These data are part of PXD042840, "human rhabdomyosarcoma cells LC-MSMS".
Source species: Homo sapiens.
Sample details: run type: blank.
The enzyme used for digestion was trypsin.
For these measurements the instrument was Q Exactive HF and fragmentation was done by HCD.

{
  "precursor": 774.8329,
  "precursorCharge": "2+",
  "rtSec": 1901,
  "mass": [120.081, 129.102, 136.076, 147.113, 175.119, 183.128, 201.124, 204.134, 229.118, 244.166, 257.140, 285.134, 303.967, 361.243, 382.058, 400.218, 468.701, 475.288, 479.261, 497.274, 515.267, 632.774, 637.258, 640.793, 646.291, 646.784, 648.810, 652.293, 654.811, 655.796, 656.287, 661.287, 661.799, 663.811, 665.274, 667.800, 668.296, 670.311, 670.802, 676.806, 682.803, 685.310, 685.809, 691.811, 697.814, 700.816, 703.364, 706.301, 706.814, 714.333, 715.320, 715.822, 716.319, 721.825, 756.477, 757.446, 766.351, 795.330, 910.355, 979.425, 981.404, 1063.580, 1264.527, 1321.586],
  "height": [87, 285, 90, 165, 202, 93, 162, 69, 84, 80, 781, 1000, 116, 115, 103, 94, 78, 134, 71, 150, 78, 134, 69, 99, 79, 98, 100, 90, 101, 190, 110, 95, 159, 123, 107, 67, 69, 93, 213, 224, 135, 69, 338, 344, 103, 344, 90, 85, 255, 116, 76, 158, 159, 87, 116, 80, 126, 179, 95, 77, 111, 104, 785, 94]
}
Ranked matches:
#1 HFPWADGTSC(cam)GEGK (confidence 99%)
Mods: carbamidomethylation on C10 | Error: +3.2 ppm | Bonds covered: 7 of 13 | Neutral mass: 1547.651 Da | Order not shown by the fragments: P3-A5, G7-T8, S9-E12
Fragment ions:
| m/z | ion |
|---|---|
| 147.113 | y1 |
| 204.134 | y2 |
| 637.258 | y6 |
| 795.330 | y8 |
| 910.355 | y9 |
| 1264.527 | y12 |
| 706.301 | y13 2+ |
| 285.134 | b2 |
| 129.102 | y1-H2O |
| 257.140 | a2 |
| 120.081 | imm(F) |